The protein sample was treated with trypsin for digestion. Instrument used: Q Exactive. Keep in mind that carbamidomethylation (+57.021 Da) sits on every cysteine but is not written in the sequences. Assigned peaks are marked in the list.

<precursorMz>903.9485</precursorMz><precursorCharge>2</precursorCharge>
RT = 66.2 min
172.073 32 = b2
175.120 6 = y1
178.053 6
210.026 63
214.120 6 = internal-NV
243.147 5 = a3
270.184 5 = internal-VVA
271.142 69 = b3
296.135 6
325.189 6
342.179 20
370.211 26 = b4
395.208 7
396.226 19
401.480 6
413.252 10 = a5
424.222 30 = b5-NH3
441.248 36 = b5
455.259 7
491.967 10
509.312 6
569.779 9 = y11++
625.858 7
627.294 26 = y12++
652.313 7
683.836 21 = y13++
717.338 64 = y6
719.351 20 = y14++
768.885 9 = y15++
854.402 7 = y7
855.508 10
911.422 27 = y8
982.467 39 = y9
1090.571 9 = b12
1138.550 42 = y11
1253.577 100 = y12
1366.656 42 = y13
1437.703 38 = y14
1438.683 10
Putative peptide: GNVVAIN[+0.9840]GVAGHPANEMR 99%
Formula: C75H123N25O25S; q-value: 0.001; Order not shown by the fragments: G1-N2, G8-V9, P13-M17